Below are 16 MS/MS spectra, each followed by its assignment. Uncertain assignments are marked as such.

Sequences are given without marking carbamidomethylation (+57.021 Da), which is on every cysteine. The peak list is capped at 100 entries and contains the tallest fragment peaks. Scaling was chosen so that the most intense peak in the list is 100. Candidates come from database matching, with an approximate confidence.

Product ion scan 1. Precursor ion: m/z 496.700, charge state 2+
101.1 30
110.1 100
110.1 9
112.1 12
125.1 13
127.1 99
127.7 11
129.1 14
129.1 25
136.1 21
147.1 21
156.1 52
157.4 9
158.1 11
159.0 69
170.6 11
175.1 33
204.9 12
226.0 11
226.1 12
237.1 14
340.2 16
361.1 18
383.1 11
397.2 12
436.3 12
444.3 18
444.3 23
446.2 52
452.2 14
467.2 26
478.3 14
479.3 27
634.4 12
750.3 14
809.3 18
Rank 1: not identified
Neutral mass: 991.385 Da

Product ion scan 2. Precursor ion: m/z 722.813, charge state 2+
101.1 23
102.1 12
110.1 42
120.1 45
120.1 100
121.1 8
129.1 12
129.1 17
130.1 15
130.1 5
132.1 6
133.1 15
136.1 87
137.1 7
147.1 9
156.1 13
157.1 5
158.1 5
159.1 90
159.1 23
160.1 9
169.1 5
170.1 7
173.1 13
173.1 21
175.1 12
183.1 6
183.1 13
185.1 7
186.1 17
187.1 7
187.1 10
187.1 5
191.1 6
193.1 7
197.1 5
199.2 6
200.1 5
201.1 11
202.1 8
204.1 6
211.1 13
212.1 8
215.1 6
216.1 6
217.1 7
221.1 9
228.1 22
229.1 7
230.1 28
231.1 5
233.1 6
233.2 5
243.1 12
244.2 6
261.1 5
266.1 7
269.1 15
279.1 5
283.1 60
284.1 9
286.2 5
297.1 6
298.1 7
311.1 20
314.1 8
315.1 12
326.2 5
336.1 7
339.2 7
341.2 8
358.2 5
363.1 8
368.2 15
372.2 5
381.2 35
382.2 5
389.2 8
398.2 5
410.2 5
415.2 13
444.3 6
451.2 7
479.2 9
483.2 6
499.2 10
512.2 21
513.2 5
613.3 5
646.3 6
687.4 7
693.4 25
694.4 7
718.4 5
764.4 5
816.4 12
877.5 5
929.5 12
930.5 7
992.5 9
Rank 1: unassigned
Neutral mass: 1443.611 Da

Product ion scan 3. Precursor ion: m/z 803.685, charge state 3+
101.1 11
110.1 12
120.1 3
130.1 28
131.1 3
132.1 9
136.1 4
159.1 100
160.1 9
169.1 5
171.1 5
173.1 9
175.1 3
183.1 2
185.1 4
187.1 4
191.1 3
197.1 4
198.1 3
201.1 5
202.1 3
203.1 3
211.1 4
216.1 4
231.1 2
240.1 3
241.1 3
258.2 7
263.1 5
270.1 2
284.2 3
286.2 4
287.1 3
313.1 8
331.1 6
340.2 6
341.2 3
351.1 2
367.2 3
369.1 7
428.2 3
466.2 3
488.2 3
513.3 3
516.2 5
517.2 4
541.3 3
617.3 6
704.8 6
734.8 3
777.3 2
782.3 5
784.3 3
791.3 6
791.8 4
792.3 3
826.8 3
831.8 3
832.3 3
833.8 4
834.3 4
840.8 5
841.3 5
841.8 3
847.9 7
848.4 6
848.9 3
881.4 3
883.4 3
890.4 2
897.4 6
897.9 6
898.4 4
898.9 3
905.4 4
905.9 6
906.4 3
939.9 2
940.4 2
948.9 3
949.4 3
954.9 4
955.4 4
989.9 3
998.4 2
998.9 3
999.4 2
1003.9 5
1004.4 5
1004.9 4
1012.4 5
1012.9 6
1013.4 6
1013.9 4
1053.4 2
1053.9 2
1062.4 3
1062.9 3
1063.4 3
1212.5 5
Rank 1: unknown
Neutral mass: 2408.033 Da

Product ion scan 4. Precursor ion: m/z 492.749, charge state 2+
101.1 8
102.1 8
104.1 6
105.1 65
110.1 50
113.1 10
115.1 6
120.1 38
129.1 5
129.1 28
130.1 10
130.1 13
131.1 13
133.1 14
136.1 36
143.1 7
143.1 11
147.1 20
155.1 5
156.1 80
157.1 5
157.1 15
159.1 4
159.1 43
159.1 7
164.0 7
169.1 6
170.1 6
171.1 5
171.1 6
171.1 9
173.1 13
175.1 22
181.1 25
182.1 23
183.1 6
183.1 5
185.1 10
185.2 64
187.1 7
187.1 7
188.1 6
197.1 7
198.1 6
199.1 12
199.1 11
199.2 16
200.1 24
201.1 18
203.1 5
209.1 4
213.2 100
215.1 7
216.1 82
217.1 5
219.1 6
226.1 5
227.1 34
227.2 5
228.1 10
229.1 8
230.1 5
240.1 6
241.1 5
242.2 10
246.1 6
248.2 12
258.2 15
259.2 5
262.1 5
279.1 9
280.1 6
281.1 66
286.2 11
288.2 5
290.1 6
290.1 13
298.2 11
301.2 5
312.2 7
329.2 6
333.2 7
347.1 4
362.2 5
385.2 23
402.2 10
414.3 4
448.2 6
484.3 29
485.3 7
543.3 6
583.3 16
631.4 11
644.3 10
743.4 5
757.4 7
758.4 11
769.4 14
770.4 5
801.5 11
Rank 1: no reliable match
Neutral mass: 983.483 Da

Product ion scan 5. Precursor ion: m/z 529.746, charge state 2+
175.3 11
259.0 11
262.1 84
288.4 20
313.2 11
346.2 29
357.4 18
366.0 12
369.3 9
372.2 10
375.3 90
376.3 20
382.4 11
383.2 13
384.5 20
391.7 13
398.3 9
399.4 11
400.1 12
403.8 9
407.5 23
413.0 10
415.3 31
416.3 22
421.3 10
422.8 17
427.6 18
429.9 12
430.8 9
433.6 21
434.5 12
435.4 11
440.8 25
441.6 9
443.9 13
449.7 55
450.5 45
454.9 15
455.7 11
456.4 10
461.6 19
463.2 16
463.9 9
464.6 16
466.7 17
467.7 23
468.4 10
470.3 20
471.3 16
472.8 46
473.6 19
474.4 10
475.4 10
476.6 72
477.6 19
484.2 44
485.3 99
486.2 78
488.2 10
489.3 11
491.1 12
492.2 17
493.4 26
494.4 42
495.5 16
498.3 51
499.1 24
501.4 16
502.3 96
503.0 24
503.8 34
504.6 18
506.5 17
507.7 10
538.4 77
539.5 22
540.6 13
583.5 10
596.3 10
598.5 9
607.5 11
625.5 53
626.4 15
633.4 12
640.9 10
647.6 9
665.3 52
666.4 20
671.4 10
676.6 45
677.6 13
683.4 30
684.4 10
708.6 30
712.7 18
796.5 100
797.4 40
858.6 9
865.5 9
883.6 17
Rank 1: NM[+15.9949]IEVS[+79.9663]LR at M+1 (secure, 99%)
Intensity explained: 17%
Neutral mass: 1057.477 Da (M+1 peak)
Identified fragments:
175.3  y1
288.4  y2
683.4  y5
796.5  y6
262.1  b2
375.3  b3
456.4  y4-H3PO4
376.3  b3 iso1
684.4  y5 iso1
797.4  y6 iso1

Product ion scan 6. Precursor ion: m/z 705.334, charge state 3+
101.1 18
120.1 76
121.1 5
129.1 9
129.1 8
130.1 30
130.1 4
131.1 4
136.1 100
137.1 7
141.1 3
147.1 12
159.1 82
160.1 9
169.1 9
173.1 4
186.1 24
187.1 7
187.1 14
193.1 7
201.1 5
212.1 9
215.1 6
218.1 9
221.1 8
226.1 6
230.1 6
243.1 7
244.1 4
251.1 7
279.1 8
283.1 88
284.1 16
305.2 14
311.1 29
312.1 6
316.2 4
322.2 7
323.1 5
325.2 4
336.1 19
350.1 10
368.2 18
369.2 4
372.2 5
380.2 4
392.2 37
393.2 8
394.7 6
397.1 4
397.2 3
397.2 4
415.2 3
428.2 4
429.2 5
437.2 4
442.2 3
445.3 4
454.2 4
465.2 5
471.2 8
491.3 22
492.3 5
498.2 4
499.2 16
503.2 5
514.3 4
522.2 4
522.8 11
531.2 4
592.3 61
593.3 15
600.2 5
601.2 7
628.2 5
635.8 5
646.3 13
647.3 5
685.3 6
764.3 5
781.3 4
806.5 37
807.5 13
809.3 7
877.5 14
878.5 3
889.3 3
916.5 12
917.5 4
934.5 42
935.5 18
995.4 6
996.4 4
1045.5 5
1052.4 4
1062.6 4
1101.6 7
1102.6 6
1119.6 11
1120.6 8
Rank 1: ELADVRGAHTQGAAAAAAAPPS[+79.9663] at M+2 (probable, 90%)
Intensity explained: 23%
Neutral mass: 2112.980 Da (M+2 peak)
Identified fragments:
186.1  y1
283.1  y2
380.2  y3
522.2  y5
593.3  y6
806.5  y9
877.5  y10
934.5  y11
1062.6  y12
646.3  y7-H2O
916.5  y11-H2O
647.3  y7-H2O iso1
807.5  y9 iso1
878.5  y10 iso1
917.5  y11-H2O iso1

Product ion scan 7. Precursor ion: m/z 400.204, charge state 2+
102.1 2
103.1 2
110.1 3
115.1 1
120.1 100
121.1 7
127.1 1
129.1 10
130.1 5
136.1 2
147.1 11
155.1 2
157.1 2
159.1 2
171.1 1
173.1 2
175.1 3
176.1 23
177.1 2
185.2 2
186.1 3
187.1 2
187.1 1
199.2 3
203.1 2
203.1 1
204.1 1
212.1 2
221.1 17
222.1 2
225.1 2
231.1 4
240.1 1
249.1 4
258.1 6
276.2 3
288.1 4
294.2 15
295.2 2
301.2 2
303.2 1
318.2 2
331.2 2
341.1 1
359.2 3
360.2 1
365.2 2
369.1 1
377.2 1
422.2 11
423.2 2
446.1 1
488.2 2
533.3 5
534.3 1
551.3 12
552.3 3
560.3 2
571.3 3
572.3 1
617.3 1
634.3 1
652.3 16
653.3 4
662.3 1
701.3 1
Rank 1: not identified
Neutral mass: 798.393 Da

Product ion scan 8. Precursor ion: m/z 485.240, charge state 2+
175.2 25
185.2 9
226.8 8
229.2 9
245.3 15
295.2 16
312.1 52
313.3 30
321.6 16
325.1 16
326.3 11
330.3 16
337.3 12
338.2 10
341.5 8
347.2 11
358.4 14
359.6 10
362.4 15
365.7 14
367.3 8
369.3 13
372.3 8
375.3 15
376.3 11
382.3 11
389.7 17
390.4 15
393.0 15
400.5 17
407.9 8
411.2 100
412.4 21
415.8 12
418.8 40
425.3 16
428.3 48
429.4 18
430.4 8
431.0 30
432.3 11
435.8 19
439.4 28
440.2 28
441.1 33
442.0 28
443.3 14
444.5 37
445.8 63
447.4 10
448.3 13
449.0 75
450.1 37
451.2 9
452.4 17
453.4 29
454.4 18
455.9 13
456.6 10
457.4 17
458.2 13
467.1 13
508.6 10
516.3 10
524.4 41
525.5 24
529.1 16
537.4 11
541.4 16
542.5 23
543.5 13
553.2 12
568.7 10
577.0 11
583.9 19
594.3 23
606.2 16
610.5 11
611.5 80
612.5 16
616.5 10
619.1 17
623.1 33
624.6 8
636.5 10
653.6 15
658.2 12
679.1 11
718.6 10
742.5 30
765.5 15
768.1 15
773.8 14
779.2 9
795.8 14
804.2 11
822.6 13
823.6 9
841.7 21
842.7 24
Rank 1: QVLSISS[+79.9663]R (favoured, 70%) / QVLSIS[+79.9663]SR (outside chance, 30%)
Same sequence; the site is what is uncertain.
Neutral mass: 968.465 Da
Identified fragments (first sequence):
175.2  y1
742.5  y6
428.3  b4
541.4  b5
444.5  y4-H3PO4

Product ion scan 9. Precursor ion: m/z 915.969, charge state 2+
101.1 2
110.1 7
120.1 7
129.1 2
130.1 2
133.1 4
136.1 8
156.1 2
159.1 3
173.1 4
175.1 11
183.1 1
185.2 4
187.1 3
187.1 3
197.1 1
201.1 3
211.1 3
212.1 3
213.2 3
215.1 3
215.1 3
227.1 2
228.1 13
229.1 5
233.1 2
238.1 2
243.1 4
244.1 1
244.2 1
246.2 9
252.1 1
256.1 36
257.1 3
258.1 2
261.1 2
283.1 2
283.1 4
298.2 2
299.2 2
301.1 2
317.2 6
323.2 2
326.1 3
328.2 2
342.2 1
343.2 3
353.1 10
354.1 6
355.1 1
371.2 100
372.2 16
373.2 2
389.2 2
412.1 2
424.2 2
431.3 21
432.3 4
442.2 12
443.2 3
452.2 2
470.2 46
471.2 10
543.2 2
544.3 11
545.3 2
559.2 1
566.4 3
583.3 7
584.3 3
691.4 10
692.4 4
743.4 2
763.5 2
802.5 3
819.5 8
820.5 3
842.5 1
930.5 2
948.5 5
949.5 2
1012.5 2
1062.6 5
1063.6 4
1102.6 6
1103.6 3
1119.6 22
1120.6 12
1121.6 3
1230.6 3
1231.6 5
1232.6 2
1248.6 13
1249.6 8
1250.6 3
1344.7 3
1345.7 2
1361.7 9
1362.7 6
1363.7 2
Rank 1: unassigned
Neutral mass: 1829.923 Da

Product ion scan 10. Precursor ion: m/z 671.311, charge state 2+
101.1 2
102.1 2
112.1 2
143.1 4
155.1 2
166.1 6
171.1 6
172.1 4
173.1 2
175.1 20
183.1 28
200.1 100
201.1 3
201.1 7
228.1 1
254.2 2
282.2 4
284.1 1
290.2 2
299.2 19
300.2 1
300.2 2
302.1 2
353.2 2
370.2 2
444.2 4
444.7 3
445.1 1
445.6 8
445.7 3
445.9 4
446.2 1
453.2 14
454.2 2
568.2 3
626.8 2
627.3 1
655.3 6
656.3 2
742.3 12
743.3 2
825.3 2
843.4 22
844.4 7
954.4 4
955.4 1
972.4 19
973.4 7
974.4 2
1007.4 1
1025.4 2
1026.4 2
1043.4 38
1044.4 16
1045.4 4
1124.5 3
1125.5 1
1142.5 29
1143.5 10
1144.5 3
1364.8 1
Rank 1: no peptide assigned
Neutral mass: 1340.607 Da

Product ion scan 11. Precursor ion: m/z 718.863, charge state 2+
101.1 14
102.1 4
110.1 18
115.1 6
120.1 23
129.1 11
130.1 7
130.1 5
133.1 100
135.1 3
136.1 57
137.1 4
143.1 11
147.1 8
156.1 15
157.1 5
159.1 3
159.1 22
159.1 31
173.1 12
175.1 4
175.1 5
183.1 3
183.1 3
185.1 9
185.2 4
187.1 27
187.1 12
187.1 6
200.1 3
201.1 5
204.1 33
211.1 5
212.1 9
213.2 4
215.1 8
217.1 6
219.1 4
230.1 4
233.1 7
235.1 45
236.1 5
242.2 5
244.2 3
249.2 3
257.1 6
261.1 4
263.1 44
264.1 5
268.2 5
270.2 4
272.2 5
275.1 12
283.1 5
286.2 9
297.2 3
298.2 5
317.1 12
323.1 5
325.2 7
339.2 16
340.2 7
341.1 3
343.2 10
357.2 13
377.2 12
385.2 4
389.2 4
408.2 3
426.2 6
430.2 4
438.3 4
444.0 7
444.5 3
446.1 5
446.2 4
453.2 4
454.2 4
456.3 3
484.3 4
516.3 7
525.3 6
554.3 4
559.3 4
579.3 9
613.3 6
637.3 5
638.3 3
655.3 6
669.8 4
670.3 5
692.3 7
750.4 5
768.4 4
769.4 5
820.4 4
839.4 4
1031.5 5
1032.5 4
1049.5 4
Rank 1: not identified
Neutral mass: 1435.711 Da

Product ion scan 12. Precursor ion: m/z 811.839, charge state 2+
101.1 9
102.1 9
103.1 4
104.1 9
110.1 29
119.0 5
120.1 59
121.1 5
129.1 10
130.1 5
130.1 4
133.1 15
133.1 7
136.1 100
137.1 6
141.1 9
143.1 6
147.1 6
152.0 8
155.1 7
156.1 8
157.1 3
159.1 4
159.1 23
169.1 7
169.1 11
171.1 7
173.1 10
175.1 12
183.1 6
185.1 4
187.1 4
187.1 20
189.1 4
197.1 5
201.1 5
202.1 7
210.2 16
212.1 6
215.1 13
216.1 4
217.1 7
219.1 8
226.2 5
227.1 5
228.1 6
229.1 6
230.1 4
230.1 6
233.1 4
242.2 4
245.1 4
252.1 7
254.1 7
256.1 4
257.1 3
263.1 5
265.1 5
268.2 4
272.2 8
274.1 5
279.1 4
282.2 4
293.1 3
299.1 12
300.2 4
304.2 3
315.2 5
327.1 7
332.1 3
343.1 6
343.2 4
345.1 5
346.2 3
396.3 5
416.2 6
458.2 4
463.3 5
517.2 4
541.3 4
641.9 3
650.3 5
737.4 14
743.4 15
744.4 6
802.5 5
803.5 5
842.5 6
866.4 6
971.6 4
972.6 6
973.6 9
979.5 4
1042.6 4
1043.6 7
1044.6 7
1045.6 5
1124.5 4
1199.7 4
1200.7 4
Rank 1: unidentified
Neutral mass: 1621.663 Da

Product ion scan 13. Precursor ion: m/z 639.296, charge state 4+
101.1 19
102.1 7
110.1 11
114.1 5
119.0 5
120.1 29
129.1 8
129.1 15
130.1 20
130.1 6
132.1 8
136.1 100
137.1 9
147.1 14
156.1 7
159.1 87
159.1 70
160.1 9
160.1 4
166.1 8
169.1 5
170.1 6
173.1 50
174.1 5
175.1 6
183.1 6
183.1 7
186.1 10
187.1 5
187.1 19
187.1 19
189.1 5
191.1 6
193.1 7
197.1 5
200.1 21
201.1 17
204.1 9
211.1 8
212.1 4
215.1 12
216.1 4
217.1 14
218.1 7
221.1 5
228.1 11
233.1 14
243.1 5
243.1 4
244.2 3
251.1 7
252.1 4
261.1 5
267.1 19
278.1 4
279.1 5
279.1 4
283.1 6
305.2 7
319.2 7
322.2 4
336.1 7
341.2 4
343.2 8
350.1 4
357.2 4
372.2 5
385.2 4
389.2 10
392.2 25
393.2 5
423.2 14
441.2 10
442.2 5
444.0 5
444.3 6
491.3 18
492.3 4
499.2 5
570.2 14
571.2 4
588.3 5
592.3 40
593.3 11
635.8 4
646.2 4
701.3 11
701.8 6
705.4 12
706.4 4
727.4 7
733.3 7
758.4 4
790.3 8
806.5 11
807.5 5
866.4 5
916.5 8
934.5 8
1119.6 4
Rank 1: not identified
Neutral mass: 2553.155 Da

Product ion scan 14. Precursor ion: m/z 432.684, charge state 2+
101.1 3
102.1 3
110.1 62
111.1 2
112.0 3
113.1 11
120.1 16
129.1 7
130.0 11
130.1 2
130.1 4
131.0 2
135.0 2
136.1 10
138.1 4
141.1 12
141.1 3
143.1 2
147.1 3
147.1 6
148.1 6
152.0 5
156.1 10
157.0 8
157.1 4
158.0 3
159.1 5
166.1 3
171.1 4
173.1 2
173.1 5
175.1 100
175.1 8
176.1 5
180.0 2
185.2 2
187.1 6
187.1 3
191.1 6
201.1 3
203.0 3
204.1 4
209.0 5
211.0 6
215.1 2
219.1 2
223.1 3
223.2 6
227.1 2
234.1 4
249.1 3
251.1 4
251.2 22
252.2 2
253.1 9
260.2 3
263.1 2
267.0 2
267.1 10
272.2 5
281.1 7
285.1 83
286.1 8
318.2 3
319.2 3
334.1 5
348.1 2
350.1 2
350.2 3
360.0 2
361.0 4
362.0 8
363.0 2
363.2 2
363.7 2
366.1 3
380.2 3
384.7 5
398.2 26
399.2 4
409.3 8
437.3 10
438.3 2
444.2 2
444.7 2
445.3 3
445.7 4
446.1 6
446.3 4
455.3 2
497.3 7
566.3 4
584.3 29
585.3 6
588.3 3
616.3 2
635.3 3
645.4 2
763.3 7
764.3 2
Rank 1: no confident match
Neutral mass: 863.353 Da

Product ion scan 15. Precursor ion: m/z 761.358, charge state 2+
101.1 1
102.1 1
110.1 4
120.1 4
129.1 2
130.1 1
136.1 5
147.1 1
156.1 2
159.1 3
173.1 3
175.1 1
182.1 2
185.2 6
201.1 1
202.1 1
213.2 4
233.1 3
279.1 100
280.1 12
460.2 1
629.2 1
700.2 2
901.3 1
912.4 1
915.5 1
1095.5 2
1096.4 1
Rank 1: unknown
Neutral mass: 1520.701 Da

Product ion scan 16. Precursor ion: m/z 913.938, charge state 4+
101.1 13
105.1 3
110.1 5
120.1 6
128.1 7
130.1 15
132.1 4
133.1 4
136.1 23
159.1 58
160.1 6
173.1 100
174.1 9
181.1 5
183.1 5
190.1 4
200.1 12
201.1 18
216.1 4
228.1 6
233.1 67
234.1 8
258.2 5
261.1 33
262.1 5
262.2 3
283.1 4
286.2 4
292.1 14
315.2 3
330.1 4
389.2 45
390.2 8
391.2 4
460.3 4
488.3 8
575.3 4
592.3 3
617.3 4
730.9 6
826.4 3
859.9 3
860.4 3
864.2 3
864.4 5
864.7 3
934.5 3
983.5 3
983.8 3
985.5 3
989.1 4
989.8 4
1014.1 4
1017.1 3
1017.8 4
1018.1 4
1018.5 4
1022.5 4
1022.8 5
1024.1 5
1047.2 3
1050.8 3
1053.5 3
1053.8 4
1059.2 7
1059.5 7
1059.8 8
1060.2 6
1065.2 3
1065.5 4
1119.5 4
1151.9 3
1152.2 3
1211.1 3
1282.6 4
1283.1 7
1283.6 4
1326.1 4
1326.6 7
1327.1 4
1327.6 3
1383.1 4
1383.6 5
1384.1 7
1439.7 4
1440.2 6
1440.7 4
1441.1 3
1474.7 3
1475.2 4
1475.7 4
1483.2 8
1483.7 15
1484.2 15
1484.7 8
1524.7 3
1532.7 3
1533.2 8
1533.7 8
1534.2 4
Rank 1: unidentified
Neutral mass: 3651.723 Da

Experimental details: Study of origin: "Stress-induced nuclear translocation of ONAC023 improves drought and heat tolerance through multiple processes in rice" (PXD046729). Sample species: Oryza sativa. The study asks how the rice NAC transcription factor ONAC023 is moved into the nucleus under drought and heat stress. Anti-FLAG immunoprecipitation followed by mass spectrometry was done on seedlings of a line overexpressing FLAG-tagged ONAC023 and on wild-type seedlings, after drought or heat stress, in two repeats, to find interacting proteins. Spectrometer: LTQ Orbitrap Velos. Low-resolution MS/MS; allow 0.5 m/z on fragment masses.